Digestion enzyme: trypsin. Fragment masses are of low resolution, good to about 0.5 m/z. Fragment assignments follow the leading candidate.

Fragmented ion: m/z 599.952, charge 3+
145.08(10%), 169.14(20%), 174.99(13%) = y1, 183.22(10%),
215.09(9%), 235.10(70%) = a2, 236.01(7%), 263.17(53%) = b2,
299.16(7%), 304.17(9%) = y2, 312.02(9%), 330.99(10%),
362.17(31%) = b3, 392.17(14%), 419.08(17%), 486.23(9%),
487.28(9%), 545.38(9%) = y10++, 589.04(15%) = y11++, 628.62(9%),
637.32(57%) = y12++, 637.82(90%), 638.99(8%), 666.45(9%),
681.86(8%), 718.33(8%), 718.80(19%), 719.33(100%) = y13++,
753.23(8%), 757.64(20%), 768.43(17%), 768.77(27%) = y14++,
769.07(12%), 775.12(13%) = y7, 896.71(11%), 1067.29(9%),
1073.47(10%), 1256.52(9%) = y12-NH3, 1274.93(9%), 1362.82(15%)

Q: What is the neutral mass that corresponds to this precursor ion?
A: 1796.834 Da; that is (m/z − 1.00728) times 3.

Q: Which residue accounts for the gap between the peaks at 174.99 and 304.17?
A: They sit 129.18 apart, and that matches glutamate (E) (residue mass 129.04).

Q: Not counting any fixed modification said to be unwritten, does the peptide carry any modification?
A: No, none.

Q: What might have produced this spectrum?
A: DFVYPSSAREPSASER
ID confidence: 0.99
Alternative assignments: none found

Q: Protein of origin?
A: Vinexin (Sorbs3, Q9R1Z8), residues 419 to 434.

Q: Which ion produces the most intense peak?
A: m/z 719.33, ion y13++, the last 13 residues (YPSSAREPSASER), charge 2+.